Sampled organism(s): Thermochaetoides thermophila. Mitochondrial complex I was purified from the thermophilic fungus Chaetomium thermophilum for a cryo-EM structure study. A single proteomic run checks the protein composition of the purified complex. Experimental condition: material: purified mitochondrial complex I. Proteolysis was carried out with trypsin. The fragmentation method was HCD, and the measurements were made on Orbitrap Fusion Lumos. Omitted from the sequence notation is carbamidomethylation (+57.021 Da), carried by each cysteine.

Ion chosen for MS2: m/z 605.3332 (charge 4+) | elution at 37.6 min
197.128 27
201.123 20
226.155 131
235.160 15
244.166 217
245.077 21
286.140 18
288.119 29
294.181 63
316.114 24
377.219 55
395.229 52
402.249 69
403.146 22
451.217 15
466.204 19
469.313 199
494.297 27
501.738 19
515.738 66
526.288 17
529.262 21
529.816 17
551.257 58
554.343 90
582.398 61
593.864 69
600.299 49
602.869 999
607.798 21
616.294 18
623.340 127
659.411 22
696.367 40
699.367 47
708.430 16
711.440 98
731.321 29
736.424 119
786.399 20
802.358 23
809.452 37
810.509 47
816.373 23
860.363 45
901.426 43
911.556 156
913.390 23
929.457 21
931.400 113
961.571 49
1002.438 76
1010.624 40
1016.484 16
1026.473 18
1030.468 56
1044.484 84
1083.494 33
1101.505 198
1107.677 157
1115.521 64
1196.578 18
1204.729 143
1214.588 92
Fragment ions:
- internal PV, 197.128
- internal VT, 201.123
- y2-H2O, 226.155
- y4^2, 235.160
- y2, 244.166
- internal DE, 245.077
- b3, 286.140
- internal PPV, 294.181
- internal DEA, 316.114
- internal PPVT, 395.229
- y11^3, 402.249
- internal SDEA, 403.146
- b9^2, 451.217
- y4, 469.313
- internal PPVTV, 494.297
- b10^2, 515.738
- internal PVTVE, 526.288
- b11^2, 551.257
- y10^2, 554.343
- y5, 582.398
- y11-H2O^2, 593.864
- b6, 600.299
- y11^2, 602.869
- b12^2, 607.798
- internal PPVTVE, 623.340
- y12^2, 659.411
- b7, 699.367
- y6, 711.440
- b8, 786.399
- y7, 810.509
- b9, 901.426
- y8, 911.556
- y9, 1010.624
- b10, 1030.468
- b11-H2O, 1083.494
- b11, 1101.505
- y10, 1107.677
- b12-H2O, 1196.578
- y11, 1204.729
- b12, 1214.588
Potential peptides: {"VADGKEVSDEALPPVTVEIPKPK": "99%"}
Modified residues: none
Monoisotopic mass: 2417.3054 Da
Share of listed intensity explained: 79%
Backbone bonds with an ion: 16 of 22
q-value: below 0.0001
Order taken from the database: V1-D3, G4-E6, P20-K21, P22-K23